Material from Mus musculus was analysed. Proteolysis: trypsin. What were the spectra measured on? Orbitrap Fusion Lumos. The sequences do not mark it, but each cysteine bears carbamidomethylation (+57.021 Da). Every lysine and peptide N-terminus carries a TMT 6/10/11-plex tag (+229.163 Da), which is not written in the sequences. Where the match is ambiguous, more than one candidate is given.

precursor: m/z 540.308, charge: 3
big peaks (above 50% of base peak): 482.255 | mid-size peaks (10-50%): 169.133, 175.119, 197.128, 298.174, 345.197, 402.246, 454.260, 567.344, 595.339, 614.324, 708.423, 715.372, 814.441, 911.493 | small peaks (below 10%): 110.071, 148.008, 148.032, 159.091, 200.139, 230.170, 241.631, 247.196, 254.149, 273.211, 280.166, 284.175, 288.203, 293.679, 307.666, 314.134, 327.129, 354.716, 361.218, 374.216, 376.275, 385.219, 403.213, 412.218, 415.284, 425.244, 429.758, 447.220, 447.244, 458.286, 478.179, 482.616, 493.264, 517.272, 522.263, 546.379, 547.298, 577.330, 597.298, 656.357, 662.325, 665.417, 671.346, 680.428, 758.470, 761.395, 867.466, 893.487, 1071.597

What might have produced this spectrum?
1) DHLLPVTPDNIR, probability 0.99

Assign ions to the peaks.
110.071 [imm H], 169.133 [PV-CO internal], 175.119 [y1+], 197.128 [PV internal], 230.170 [cleaved tag], 241.631 [b2++], 288.203 [y2+], 298.174 [b3++], 307.666 [y5++], 314.134 [TPD internal], 327.129 [PDN internal], 345.197 [b1+], 354.716 [b4++], 385.219 [y3-NH3+], 402.246 [y3+], 447.244 [y8-H2O++], 454.260 [a2+], 482.255 [b2+], 517.272 [y4+], 567.344 [a3+], 577.330 [b3-H2O+], 595.339 [b3+], 597.298 [y5-NH3+], 614.324 [y5+], 680.428 [a4+], 708.423 [b4+], 715.372 [y6+], 814.441 [y7+], 893.487 [y8-H2O+], 911.493 [y8+]